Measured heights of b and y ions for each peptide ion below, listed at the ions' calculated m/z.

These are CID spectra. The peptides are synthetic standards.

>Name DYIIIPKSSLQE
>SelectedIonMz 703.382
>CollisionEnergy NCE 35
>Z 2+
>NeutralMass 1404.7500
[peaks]
Peak: 276.119, Intensity: 2 y2 / Peak: 279.098, Intensity: 10 b2 /
Peak: 392.182, Intensity: 23 b3 / Peak: 505.266, Intensity: 39 b4 /
Peak: 564.337, Intensity: 5 y10++ / Peak: 618.350, Intensity: 54 b5 /
Peak: 629.856, Intensity: 13 b11++ / Peak: 691.362, Intensity: 1 y6 /
Peak: 788.415, Intensity: 100 y7 / Peak: 901.499, Intensity: 35 y8 /
Peak: 1014.583, Intensity: 22 y9 / Peak: 1127.667, Intensity: 2 y10 /
Peak: 1130.646, Intensity: 6 b10 / Peak: 1258.704, Intensity: 2 b11
$$$$

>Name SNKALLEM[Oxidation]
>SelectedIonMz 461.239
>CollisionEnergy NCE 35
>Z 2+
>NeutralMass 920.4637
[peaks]
Peak: 166.053, Intensity: 38 y1 / Peak: 202.082, Intensity: 12 b2 /
Peak: 295.096, Intensity: 48 y2 / Peak: 314.195, Intensity: 2 b6++ /
Peak: 330.177, Intensity: 16 b3 / Peak: 378.716, Intensity: 2 b7++ /
Peak: 401.214, Intensity: 16 b4 / Peak: 408.180, Intensity: 100 y3 /
Peak: 417.723, Intensity: 3 y7++ / Peak: 514.298, Intensity: 91 b5 /
Peak: 521.264, Intensity: 22 y4 / Peak: 592.301, Intensity: 44 y5 /
Peak: 627.382, Intensity: 76 b6 / Peak: 720.396, Intensity: 31 y6 /
Peak: 756.425, Intensity: 52 b7 / Peak: 834.439, Intensity: 1 y7
$$$$

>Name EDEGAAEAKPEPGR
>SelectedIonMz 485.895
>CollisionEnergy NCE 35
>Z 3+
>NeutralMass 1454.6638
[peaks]
Peak: 245.077, Intensity: 2 b2 / Peak: 278.148, Intensity: 34 y5++ /
Peak: 329.193, Intensity: 14 y3 / Peak: 342.195, Intensity: 14 y6++ /
Peak: 377.714, Intensity: 36 y7++ / Peak: 442.235, Intensity: 88 y8++ /
Peak: 451.199, Intensity: 1 b9++ / Peak: 458.236, Intensity: 2 y4 /
Peak: 477.754, Intensity: 100 y9++ / Peak: 513.272, Intensity: 15 y10++ /
Peak: 541.783, Intensity: 40 y11++ / Peak: 555.289, Intensity: 69 y5 /
Peak: 606.304, Intensity: 11 y12++ / Peak: 641.283, Intensity: 4 b13++ /
Peak: 663.818, Intensity: 1 y13++ / Peak: 883.463, Intensity: 5 y8
$$$$

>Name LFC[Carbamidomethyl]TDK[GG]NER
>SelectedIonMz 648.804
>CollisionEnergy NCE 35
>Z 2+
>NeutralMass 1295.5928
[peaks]
Peak: 261.160, Intensity: 10 b2 / Peak: 304.162, Intensity: 3 y2 /
Peak: 330.675, Intensity: 1 y4++ / Peak: 418.204, Intensity: 10 y3 /
Peak: 421.190, Intensity: 14 b3 / Peak: 518.727, Intensity: 100 y7++ /
Peak: 522.238, Intensity: 2 b4 / Peak: 561.748, Intensity: 1 b8++ /
Peak: 592.262, Intensity: 58 y8++ / Peak: 637.265, Intensity: 8 b5 /
Peak: 660.342, Intensity: 21 y4 / Peak: 775.369, Intensity: 19 y5 /
Peak: 876.417, Intensity: 38 y6 / Peak: 879.403, Intensity: 4 b6 /
Peak: 993.446, Intensity: 2 b7 / Peak: 1036.448, Intensity: 39 y7 /
Peak: 1122.488, Intensity: 3 b8
$$$$

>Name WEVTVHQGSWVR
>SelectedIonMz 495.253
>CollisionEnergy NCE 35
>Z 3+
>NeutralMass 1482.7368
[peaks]
Peak: 274.187, Intensity: 1 y2 / Peak: 316.129, Intensity: 12 b2 /
Peak: 366.693, Intensity: 3 y6++ / Peak: 376.690, Intensity: 2 b6++ /
Peak: 415.198, Intensity: 2 b3 / Peak: 435.222, Intensity: 9 y7++ /
Peak: 440.719, Intensity: 2 b7++ / Peak: 460.267, Intensity: 3 y3 /
Peak: 484.757, Intensity: 6 y8++ / Peak: 535.281, Intensity: 17 y9++ /
Peak: 547.299, Intensity: 2 y4 / Peak: 584.815, Intensity: 100 y10++ /
Peak: 604.320, Intensity: 7 y5 / Peak: 605.786, Intensity: 2 b10++ /
Peak: 649.336, Intensity: 29 y11++ / Peak: 732.379, Intensity: 5 y6 /
Peak: 752.373, Intensity: 1 b6
$$$$